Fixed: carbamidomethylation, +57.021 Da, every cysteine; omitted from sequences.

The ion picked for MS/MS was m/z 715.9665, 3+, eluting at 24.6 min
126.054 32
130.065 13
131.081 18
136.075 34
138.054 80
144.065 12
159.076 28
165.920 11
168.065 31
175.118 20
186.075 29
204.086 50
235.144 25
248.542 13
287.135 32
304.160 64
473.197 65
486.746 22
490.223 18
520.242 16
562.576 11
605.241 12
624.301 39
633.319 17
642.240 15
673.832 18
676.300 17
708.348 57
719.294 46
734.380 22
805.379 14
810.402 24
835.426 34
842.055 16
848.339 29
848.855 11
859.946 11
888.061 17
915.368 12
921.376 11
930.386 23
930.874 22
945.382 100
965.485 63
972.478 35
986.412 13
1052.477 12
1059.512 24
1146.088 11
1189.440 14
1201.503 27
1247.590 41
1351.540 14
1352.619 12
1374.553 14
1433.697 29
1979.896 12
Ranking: {"TGQFNSHWNEPENDADER": 0.99}
Modified residues: none | Molecular formula: C89H124N28O35 | Theoretical neutral mass: 2144.8784 Da | Precursor mass error: -0.3 ppm | Explained intensity: 33% | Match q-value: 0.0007 | Protein: MYG1 protein C27H6.8 (C27H6.8, O17606) | Species: Caenorhabditis elegans | Precursor neutral mass: 2144.878 Da
Marked peaks:
131.081: a2
159.076: b2
175.118: y1
287.135: b3
304.160: y2
473.197: y8++
490.223: y4
605.241: y5
719.294: y6
848.339: y7
921.376: y15-H2O++
930.386: y15++
945.382: y8
1201.503: b10
1374.553: y11

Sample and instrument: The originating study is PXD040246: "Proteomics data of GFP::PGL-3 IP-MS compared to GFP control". Species sampled: Caenorhabditis elegans. Recorded for this sample: material: embryos; treatment: heat stress (26 °C); extract: GFP-Trap immunoprecipitation. The peptides come from proteins digested with trypsin. Acquisition: HCD on Orbitrap Exploris 480.